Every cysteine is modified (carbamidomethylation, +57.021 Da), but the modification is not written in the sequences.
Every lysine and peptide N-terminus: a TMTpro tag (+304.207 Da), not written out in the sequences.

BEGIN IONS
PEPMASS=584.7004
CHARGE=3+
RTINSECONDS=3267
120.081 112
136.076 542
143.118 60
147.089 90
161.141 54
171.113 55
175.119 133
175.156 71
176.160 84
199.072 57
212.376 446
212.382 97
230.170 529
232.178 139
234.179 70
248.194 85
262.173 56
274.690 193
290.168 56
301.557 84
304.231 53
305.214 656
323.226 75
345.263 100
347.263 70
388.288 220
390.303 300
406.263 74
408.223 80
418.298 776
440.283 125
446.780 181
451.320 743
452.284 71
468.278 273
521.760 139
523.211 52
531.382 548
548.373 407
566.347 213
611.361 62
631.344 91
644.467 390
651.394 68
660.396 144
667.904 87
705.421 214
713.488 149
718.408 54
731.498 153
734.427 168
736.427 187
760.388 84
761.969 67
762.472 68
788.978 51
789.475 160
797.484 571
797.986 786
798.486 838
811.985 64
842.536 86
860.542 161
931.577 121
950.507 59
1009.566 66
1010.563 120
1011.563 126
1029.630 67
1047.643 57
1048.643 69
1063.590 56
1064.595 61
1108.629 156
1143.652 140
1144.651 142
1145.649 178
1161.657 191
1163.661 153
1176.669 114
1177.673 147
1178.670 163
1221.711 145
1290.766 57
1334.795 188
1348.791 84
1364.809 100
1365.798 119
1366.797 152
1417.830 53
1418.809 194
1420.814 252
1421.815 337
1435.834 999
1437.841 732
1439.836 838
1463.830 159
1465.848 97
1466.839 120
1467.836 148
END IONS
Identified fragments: whole tag (305.214); a1 (390.303); b1 (418.298); y5++ (446.780); y1 (451.320); b2 (531.382); y2 (566.347); y8++ (611.361); b3 (644.467); b9++ (651.394); y9++ (667.904); y3-NH3 (705.421); b4-H2O (713.488); b4 (731.498); b5-H2O (842.536); b5 (860.542); b6 (931.577); y7 (1108.629); y8 (1221.711); y9 (1334.795)
ID: ILLSEAVRDK, high
Modified residues: only the fixed ones; Theoretical neutral mass: 1751.0802 Da; Precursor mass error: -0.5 ppm; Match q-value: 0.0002

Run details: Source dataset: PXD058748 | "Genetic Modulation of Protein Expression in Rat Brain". Biological source: Rattus norvegicus. Sample conditions: material: whole brain. Cleaved with trypsin. Acquired on Orbitrap Fusion with HCD.